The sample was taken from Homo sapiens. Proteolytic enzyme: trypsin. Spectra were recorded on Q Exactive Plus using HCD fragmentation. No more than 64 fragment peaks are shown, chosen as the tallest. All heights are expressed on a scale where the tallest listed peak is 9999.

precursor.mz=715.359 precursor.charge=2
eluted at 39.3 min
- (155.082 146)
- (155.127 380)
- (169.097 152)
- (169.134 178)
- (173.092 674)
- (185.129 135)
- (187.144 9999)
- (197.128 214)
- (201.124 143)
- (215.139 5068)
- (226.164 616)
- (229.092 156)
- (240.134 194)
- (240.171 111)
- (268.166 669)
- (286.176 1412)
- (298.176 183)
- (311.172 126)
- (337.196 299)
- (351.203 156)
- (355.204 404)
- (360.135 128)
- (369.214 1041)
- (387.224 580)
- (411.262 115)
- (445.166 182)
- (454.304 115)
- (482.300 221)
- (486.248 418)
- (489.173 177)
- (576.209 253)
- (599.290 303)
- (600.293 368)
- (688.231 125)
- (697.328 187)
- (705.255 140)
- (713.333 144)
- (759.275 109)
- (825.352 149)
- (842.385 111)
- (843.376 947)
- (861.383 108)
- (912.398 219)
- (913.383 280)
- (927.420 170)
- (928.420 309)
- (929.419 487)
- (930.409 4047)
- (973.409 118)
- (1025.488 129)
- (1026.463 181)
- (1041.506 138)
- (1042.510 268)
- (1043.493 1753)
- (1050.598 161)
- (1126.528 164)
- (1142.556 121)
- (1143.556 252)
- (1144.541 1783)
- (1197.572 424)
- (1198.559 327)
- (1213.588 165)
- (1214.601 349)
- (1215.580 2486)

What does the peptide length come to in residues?
13 residues in total.

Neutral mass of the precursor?
Result 1428.703 Da; calc: (m/z − 1.00728) × 2.

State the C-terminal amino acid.
Residue: lysine (K).

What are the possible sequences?
TLATLSENNMEAK[+8.0142] (99%)

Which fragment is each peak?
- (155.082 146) internal AT-18
- (155.127 380) y(1)
- (169.097 152) unassigned
- (169.134 178) unassigned
- (173.092 674) internal AT
- (185.129 135) internal LA
- (187.144 9999) a(2)
- (197.128 214) b(2)-18
- (201.124 143) internal LS
- (215.139 5068) b(2)
- (226.164 616) y(2)
- (229.092 156) internal NN
- (240.134 194) unassigned
- (240.171 111) unassigned
- (268.166 669) b(3)-18
- (286.176 1412) b(3)
- (298.176 183) unassigned
- (311.172 126) unassigned
- (337.196 299) y(3)-18
- (351.203 156) unassigned
- (355.204 404) y(3)
- (360.135 128) internal NNM
- (369.214 1041) b(4)-18
- (387.224 580) b(4)
- (411.262 115) unassigned
- (445.166 182) internal SENN
- (454.304 115) unassigned
- (482.300 221) b(5)-18
- (486.248 418) y(4)
- (489.173 177) internal ENNM
- (576.209 253) unassigned
- (599.290 303) y(11)-18(2+)
- (600.293 368) y(5)
- (688.231 125) unassigned
- (697.328 187) unassigned
- (705.255 140) unassigned
- (713.333 144) unassigned
- (759.275 109) unassigned
- (825.352 149) unassigned
- (842.385 111) unassigned
- (843.376 947) y(7)
- (861.383 108) unassigned
- (912.398 219) y(8)-18
- (913.383 280) y(8)-17
- (927.420 170) unassigned
- (928.420 309) unassigned
- (929.419 487) unassigned
- (930.409 4047) y(8)
- (973.409 118) unassigned
- (1025.488 129) y(9)-18
- (1026.463 181) y(9)-17
- (1041.506 138) unassigned
- (1042.510 268) unassigned
- (1043.493 1753) y(9)
- (1050.598 161) unassigned
- (1126.528 164) y(10)-18
- (1142.556 121) unassigned
- (1143.556 252) unassigned
- (1144.541 1783) y(10)
- (1197.572 424) y(11)-18
- (1198.559 327) y(11)-17
- (1213.588 165) unassigned
- (1214.601 349) unassigned
- (1215.580 2486) y(11)

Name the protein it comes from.
Large ribosomal subunit protein mL46 (MRPL46, Q9H2W6), residues 191 to 203.

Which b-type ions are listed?
b2, b3 and b4.

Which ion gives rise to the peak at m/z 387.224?
The m/z 387.224 peak is b(4), meaning the first 4 residues (TLAT), charge 1+.

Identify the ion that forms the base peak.
Ion a(2) is the peak at m/z 187.144: the first 2 residues (TL), charge 1+, minus CO.